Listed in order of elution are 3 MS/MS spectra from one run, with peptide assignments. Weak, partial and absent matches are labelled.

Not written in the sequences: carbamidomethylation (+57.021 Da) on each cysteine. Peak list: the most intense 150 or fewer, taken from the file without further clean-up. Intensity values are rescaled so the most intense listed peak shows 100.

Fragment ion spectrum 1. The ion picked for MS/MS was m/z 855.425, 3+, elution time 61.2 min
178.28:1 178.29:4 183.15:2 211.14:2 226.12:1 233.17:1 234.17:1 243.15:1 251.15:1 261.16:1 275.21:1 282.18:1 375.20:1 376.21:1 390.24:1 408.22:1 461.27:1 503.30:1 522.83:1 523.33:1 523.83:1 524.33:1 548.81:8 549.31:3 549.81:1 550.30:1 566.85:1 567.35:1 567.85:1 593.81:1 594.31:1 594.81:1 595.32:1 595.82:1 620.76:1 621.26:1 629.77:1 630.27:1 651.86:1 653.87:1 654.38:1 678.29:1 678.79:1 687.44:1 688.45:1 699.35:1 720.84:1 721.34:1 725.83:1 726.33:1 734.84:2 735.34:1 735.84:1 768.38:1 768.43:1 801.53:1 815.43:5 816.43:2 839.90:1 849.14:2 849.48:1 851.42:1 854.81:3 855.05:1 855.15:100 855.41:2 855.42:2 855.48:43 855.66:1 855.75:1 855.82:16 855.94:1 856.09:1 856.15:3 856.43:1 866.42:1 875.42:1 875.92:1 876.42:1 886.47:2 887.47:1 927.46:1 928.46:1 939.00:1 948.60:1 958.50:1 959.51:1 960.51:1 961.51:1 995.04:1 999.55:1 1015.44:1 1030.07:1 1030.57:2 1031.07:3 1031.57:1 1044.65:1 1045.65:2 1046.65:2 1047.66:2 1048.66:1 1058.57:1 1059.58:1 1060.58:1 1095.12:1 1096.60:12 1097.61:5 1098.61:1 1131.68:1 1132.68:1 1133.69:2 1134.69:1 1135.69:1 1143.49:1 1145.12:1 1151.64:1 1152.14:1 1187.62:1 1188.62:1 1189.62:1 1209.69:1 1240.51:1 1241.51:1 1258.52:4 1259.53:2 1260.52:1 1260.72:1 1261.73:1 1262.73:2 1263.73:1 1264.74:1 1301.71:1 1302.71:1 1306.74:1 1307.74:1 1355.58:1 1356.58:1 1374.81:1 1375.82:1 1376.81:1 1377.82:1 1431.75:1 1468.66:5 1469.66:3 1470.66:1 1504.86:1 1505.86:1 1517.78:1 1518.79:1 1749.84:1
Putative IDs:
1. IHLDASMSCAGDPIPLAPE(me)TVAER (prob. 0.75)
2. IHLDASMSCAGDPIPLAPETVAE(me)R (prob. 0.10)
Organism: Escherichia coli; Neutral mass: 2563.253 Da
Marked peaks, taking the likeliest candidate:
m/z 375.20: y3
m/z 815.43: y7
m/z 408.22: y7 2+
m/z 886.47: y8
m/z 999.55: y9
m/z 1096.60: y10
m/z 548.81: y10 2+
m/z 1209.69: y11
m/z 1306.74: y12
m/z 653.87: y12 2+
m/z 251.15: b2
m/z 550.30: b5
m/z 768.38: b7
m/z 1015.44: b9
m/z 1143.49: b11
m/z 1258.52: b12
m/z 629.77: b12 2+
m/z 1355.58: b13
m/z 678.29: b13 2+
m/z 1468.66: b14
m/z 734.84: b14 2+
m/z 839.90: b16 2+
m/z 1749.84: b17
m/z 875.42: b17 2+
m/z 1240.51: b12-H2O
m/z 620.76: b12-H2O 2+
m/z 725.83: b14-H2O 2+
m/z 866.42: b17-H2O 2+
m/z 855.42: parent 3+
m/z 183.15: internal PI-CO
m/z 211.14: internal PI
m/z 282.18: internal PLA
m/z 549.31: y10 2+ iso1
m/z 549.81: y10 2+ iso2
m/z 621.26: b12-H2O 2+ iso1
m/z 630.27: b12 2+ iso1
m/z 654.38: y12 2+ iso1
m/z 678.79: b13 2+ iso1
m/z 726.33: b14-H2O 2+ iso1
m/z 735.34: b14 2+ iso1
m/z 735.84: b14 2+ iso2
m/z 816.43: y7 iso1
m/z 855.75: parent 3+ iso1
m/z 856.09: parent 3+ iso2
m/z 856.43: parent 3+ iso3
m/z 875.92: b17 2+ iso1
m/z 876.42: b17 2+ iso2
m/z 887.47: y8 iso1
m/z 1097.61: y10 iso1
m/z 1098.61: y10 iso2
m/z 1241.51: b12-H2O iso1
m/z 1259.53: b12 iso1
m/z 1260.52: b12 iso2
m/z 1307.74: y12 iso1
m/z 1356.58: b13 iso1
m/z 1469.66: b14 iso1
m/z 1470.66: b14 iso2

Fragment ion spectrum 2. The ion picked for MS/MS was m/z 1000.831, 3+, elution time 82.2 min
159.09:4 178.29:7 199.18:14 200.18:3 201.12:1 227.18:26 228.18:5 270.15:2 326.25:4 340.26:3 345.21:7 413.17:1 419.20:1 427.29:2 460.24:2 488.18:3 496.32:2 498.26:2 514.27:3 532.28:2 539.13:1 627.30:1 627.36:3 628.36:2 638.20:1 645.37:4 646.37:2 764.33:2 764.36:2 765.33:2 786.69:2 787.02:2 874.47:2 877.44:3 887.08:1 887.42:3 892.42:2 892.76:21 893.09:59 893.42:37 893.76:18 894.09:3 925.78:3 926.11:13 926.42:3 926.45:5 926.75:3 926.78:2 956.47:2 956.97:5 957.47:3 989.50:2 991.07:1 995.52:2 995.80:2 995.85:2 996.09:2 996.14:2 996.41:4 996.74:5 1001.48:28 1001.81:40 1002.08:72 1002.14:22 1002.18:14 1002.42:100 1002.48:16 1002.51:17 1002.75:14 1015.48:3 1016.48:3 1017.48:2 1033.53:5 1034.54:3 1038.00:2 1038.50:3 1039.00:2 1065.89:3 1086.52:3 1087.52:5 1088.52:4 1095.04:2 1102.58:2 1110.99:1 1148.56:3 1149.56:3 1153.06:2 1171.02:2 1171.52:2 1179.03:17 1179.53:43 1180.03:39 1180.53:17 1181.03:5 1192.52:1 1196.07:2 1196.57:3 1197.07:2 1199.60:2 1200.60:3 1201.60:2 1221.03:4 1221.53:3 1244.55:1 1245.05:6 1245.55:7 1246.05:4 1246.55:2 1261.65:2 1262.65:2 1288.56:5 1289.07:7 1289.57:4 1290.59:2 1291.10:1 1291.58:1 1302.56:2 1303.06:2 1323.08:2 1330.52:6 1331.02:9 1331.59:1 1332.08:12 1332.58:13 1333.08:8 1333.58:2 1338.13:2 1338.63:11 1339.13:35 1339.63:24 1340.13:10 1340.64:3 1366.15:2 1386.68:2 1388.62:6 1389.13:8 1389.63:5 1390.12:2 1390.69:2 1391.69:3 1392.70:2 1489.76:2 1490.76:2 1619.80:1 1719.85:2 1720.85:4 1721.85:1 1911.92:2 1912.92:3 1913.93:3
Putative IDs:
1. IIVPGMSDIYPAEDLWLAN(deam)NSMGSHLR (prob. 0.25)
2. IIVPGMSDIYPAEDLWLANN(deam)SMGSHLR (prob. 0.20)
Neutral mass: 2999.471 Da
Marked peaks, taking the likeliest candidate:
m/z 1016.48: y9
m/z 1087.52: y10
m/z 1200.60: y11
m/z 1911.92: y17
m/z 956.47: y17 2+
m/z 1038.00: y18 2+
m/z 1338.13: y24 2+
m/z 892.42: y24 3+
m/z 227.18: b2
m/z 326.25: b3
m/z 1386.68: b13
m/z 199.18: a2
m/z 159.09: imm W
m/z 200.18: a2 iso1
m/z 228.18: b2 iso1
m/z 1017.48: y9 iso1
m/z 1038.50: y18 2+ iso1
m/z 1039.00: y18 2+ iso2
m/z 1088.52: y10 iso1
m/z 1201.60: y11 iso1
m/z 1912.92: y17 iso1
m/z 1913.93: y17 iso2

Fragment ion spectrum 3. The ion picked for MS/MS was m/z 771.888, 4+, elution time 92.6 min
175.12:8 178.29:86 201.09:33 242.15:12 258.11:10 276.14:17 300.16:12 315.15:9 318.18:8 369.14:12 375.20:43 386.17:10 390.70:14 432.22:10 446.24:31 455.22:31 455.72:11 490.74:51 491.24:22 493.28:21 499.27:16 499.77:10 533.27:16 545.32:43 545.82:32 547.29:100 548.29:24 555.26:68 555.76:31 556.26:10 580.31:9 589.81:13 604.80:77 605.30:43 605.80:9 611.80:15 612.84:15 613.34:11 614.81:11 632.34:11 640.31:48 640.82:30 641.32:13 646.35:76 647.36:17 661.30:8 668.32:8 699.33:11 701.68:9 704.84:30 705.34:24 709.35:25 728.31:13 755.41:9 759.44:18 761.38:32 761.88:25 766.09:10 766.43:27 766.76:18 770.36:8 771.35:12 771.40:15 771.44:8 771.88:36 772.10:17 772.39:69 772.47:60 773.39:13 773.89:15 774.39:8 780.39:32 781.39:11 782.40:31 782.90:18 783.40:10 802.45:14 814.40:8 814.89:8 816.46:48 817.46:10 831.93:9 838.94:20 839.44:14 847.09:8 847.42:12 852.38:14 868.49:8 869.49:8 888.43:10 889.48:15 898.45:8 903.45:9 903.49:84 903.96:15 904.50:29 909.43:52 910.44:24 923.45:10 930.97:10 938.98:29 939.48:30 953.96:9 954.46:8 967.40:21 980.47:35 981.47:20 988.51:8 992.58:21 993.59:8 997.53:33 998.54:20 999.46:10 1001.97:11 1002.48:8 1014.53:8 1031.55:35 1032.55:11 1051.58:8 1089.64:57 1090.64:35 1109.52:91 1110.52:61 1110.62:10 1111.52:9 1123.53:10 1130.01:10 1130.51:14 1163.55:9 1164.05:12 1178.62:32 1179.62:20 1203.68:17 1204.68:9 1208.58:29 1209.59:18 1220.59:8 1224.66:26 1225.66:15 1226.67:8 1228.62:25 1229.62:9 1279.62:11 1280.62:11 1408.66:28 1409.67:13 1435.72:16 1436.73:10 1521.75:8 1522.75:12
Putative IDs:
1. HEIISEAEAEVAEIQEQFQSGLVTAGE(me)R (prob. 0.90)
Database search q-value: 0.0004; Organism: Escherichia coli; Neutral mass: 3083.523 Da
Marked peaks:
m/z 175.12: y1
m/z 318.18: y2
m/z 375.20: y3
m/z 446.24: y4
m/z 547.29: y5
m/z 646.35: y6
m/z 759.44: y7
m/z 816.46: y8
m/z 903.49: y9
m/z 1031.55: y10
m/z 1178.62: y11
m/z 589.81: y11 2+
m/z 1435.72: y13
m/z 782.40: y14 2+
m/z 838.94: y15 2+
m/z 903.45: y16 2+
m/z 938.98: y17 2+
m/z 988.51: y18 2+
m/z 493.28: b4
m/z 580.31: b5
m/z 709.35: b6
m/z 780.39: b7
m/z 390.70: b7 2+
m/z 909.43: b8
m/z 455.22: b8 2+
m/z 980.47: b9
m/z 490.74: b9 2+
m/z 1109.52: b10
m/z 555.26: b10 2+
m/z 1208.58: b11
m/z 604.80: b11 2+
m/z 1279.62: b12
m/z 640.31: b12 2+
m/z 1408.66: b13
m/z 704.84: b13 2+
m/z 1521.75: b14
m/z 761.38: b14 2+
m/z 953.96: b17 2+
m/z 1163.55: b21 2+
m/z 1014.53: y10-NH3
m/z 771.88: parent 4+
m/z 201.09: internal EA
m/z 242.15: internal IQ
m/z 258.11: internal QE
m/z 276.14: internal QF
m/z 300.16: internal AEV
m/z 386.17: internal QEQ
m/z 455.72: b8 2+ iso1
m/z 491.24: b9 2+ iso1
m/z 548.29: y5 iso1
m/z 555.76: b10 2+ iso1
m/z 556.26: b10 2+ iso2
m/z 605.30: b11 2+ iso1
m/z 605.80: b11 2+ iso2
m/z 640.82: b12 2+ iso1
m/z 641.32: b12 2+ iso2
m/z 647.36: y6 iso1
m/z 705.34: b13 2+ iso1
m/z 761.88: b14 2+ iso1
m/z 781.39: b7 iso1
m/z 782.90: y14 2+ iso1
m/z 783.40: y14 2+ iso2
m/z 817.46: y8 iso1
m/z 839.44: y15 2+ iso1
m/z 903.96: y16 2+ iso1
m/z 904.50: y9 iso1
m/z 910.44: b8 iso1
m/z 939.48: y17 2+ iso1
m/z 954.46: b17 2+ iso1
m/z 981.47: b9 iso1
m/z 1032.55: y10 iso1
m/z 1110.52: b10 iso1
m/z 1111.52: b10 iso2
m/z 1164.05: b21 2+ iso1
m/z 1179.62: y11 iso1
m/z 1209.59: b11 iso1
m/z 1280.62: b12 iso1
m/z 1409.67: b13 iso1
m/z 1436.73: y13 iso1
m/z 1522.75: b14 iso1

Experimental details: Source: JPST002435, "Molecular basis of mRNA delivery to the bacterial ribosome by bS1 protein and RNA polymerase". The sample under study is from Escherichia coli. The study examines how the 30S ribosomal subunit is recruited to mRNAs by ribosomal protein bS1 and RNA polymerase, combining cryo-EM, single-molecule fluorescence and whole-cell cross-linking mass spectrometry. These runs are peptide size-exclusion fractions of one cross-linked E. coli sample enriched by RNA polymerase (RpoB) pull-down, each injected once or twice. Recorded for this sample: fraction: peptide SEC fraction 7. The proteins were cleaved with trypsin. Acquired on Orbitrap Fusion Lumos with HCD.